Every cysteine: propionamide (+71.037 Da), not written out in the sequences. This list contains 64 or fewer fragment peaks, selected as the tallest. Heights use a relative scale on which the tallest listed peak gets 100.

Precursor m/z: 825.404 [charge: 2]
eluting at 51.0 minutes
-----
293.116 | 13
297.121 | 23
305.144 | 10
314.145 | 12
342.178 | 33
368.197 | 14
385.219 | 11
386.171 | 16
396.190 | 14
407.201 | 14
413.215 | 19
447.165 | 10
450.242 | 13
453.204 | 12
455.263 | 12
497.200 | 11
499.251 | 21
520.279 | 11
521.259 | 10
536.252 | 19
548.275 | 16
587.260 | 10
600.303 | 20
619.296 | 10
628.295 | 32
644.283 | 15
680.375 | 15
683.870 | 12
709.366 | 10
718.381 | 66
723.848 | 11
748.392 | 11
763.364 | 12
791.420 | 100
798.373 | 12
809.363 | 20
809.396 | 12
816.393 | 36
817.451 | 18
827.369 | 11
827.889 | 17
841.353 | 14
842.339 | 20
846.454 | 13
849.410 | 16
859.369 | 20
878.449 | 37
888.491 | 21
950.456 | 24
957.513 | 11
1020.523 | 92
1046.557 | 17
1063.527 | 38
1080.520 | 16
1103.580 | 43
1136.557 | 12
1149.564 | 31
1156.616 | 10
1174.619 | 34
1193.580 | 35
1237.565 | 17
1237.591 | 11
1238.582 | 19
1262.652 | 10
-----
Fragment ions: 450.242 y_3, 791.420 y_6, 878.449 y_7, 1063.527 y_9, 1237.591 y_10, 619.296 y_10 2+, 314.145 b_3, 413.215 b_4, 587.260 b_5, 644.283 b_6, 859.369 b_8, 723.848 y_12-H2O 2+, 297.121 b_3-NH3, 396.190 b_4-NH3, 841.353 b_8-H2O, 842.339 b_8-NH3, 385.219 a_4, 816.393 parent-H2O 2+, 447.165 internal CGQS
Best hit: QGQVCGQSPPFQFR - 99%
Explained intensity: 32% | From protein: Calcium-binding and coiled-coil domain-containing protein 1 (CALCOCO1, Q9P1Z2) | Location: 106-119 | Taxon: Homo sapiens | Measured neutral mass: 1648.793 Da | Order taken from the database: Q1-Q3, P9-F11, Q12-R14
Another precursor seems to contribute: VNQIGSVTESIQACK [z=2] - 342.178 b_3, 455.263 b_4, 849.410 y_7, 950.456 y_8, 1136.557 y_10, 1193.580 y_11

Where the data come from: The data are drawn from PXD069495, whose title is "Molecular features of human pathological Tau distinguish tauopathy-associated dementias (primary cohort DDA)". Source organism: Homo sapiens. The sample: material: cerebral cortex; clinical group: Alzheimer disease; extract: sarkosyl-insoluble fraction. Protein digestion was performed with trypsin. MS used: timsTOF Pro.